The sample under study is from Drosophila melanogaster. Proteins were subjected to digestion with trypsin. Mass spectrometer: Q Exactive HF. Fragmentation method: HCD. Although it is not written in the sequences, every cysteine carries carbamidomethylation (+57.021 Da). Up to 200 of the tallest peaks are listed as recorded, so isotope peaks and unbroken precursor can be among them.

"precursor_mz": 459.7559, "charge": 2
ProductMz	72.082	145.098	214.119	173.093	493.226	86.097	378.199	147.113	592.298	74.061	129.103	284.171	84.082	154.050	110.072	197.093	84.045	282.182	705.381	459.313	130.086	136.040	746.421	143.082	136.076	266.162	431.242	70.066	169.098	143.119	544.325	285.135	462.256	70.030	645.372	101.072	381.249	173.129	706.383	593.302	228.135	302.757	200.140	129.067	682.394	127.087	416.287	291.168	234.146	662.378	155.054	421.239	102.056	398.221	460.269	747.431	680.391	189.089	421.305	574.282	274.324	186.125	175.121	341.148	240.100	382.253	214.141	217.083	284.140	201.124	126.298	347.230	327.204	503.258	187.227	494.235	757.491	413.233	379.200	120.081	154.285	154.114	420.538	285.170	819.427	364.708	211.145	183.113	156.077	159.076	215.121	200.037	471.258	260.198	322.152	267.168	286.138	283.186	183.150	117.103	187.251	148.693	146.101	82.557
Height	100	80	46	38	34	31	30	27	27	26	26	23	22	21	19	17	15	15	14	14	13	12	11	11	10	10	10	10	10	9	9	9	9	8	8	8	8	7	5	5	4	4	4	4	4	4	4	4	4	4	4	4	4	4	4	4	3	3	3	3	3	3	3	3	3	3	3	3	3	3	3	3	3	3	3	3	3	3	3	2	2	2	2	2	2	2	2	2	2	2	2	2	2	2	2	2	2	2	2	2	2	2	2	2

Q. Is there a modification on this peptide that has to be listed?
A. No reportable modification.

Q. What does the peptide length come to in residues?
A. 8 residues.

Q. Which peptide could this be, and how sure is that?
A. TATTIFHK (confidence 0.99)

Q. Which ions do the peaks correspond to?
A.
y1: 147.113
y2: 284.171
y3: 431.242
y4: 544.325
y5: 645.372
y6: 746.421
b2: 173.093
y1-H2O: 129.103
y1-NH3: 130.086
y2-H2O: 266.162
y3-H2O: 413.233
y6-H2O 2+: 364.708
a1: 74.061
a2: 145.098
int IFH: 398.221
immonium K-NH3: 84.082
immonium L/I: 86.097
immonium H: 110.072
immonium F: 120.081
a2 iso1: 146.101
y2-H2O iso1: 267.168

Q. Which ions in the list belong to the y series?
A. y1, y2, y3, y4, y5 and y6.

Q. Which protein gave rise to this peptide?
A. Uncharacterized protein, isoform A (anon-EST:fe2A9, Q59DP4), residues 99 to 106 (shared; other genes: 2).